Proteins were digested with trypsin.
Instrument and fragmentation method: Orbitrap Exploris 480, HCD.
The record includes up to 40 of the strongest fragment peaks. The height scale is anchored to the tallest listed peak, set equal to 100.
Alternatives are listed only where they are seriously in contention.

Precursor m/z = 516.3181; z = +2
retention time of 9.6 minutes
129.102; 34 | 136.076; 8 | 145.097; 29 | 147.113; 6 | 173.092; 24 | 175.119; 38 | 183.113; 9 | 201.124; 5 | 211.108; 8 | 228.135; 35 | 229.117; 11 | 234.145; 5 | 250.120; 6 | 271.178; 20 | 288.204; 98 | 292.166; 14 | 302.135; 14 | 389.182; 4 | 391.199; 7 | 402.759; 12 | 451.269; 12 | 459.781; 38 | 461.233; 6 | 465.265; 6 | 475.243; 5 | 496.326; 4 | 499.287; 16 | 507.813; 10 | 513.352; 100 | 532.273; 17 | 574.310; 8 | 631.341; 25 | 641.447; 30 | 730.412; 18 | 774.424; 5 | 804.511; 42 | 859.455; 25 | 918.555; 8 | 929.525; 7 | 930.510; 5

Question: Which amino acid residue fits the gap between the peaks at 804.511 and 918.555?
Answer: Difference 114.044, in line with asparagine (N) (residue mass 114.043).

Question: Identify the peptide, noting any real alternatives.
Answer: {"LNYKPLKR": "highly likely, 90%"}

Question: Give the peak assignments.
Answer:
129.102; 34 [?] | 136.076; 8 [immonium Y] | 145.097; 29 [?] | 147.113; 6 [?] | 173.092; 24 [?] | 175.119; 38 [y1] | 183.113; 9 [?] | 201.124; 5 [?] | 211.108; 8 [b2-NH3] | 228.135; 35 [b2] | 229.117; 11 [?] | 234.145; 5 [?] | 250.120; 6 [?] | 271.178; 20 [?] | 288.204; 98 [?] | 292.166; 14 [YK internal] | 302.135; 14 [?] | 389.182; 4 [?] | 391.199; 7 [b3] | 402.759; 12 [y6++] | 451.269; 12 [y7-NH3++] | 459.781; 38 [y7++] | 461.233; 6 [?] | 465.265; 6 [?] | 475.243; 5 [?] | 496.326; 4 [y4-NH3] | 499.287; 16 [?] | 507.813; 10 [p-NH3++] | 513.352; 100 [y4] | 532.273; 17 [?] | 574.310; 8 [?] | 631.341; 25 [?] | 641.447; 30 [y5] | 730.412; 18 [?] | 774.424; 5 [?] | 804.511; 42 [y6] | 859.455; 25 [?] | 918.555; 8 [y7] | 929.525; 7 [?] | 930.510; 5 [?]
Looks chimeric with: TAEVVANAEK (2+, m/z 516.27): y1 147.113, b2 173.092, b3 302.135, y4 461.233, y5 532.273, y6 631.341, y7 730.412, y8 859.455